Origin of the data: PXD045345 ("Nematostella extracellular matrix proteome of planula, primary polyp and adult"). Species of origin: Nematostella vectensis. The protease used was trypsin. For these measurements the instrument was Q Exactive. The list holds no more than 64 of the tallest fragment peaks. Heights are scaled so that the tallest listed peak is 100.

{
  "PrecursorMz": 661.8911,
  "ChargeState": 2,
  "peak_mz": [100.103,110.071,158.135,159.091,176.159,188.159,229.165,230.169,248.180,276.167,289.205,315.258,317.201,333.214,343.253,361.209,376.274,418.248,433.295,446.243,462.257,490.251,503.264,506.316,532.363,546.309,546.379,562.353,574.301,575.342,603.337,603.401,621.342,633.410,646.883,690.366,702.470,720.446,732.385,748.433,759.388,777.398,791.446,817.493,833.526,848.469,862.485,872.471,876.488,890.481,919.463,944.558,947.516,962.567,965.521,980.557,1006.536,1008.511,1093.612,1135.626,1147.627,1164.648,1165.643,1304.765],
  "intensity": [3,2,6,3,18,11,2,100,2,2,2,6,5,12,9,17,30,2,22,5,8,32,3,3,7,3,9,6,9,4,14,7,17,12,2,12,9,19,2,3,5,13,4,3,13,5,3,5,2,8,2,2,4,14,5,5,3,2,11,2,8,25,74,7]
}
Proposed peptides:
#1 [TMT6plex]-MELSSLGK[TMT6plex] - 99%
PTMs: a TMT 6/10/11-plex tag on the N-terminus and a TMT 6/10/11-plex tag on K8
Elemental formula: C52[13C]8H105N11[15N]2O17S
Error: -0.4 ppm
Share of listed intensity explained: 53%
Bond coverage: 7 of 7
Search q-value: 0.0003
Order not fixed by the main ion series: none
Fragment ions: 376.274 [y1] | 433.295 [y2] | 546.379 [y3] | 633.410 [y4] | 720.446 [y5] | 833.526 [y6] | 962.567 [y7] | 361.209 [b1] | 490.251 [b2] | 603.337 [b3] | 690.366 [b4] | 777.398 [b5] | 890.481 [b6] | 944.558 [y7-H2O] | 759.388 [b5-H2O] | 872.471 [b6-H2O] | 333.214 [a1] | 462.257 [a2] | 575.342 [a3] | 862.485 [a6] | 230.169 [whole tag]